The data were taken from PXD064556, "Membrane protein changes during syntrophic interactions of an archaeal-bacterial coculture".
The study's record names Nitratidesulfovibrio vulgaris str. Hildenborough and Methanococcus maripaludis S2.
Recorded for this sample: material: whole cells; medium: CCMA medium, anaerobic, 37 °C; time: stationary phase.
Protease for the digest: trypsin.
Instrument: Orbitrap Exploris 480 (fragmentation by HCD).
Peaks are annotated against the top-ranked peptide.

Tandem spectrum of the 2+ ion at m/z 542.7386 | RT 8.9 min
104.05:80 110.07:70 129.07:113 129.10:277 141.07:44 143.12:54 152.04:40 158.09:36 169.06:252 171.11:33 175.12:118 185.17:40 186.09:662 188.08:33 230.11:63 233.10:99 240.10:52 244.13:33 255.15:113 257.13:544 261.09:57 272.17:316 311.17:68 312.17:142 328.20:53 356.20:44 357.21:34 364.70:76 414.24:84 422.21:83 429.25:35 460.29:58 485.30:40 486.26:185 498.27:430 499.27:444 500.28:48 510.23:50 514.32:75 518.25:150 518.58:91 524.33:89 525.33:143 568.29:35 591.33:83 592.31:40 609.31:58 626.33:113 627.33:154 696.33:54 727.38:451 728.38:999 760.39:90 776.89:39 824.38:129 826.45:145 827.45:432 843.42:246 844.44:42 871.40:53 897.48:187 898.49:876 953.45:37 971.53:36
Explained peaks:
| m/z | ion |
|---|---|
| 510.23 | y4 |
| 696.33 | y6 |
| 824.38 | y8 |
| 261.09 | b2 |
| 129.10 | y1-H2O |
| 233.10 | a2 |
| 104.05 | immonium M |
Putative IDs:
- MEGASVSEM(+15.99)K [90%]
Modified residues: oxidation on M9
Elemental formula: C42H73N11O18S2
Precursor mass error: +4.6 ppm
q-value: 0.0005
Protein match: Glycosyl transferase, group 2 family protein (DVU_2052, Q72AE5)
Position in protein: 186-195
Protein's organism: Nitratidesulfovibrio vulgaris
Neutral mass: 1083.463 Da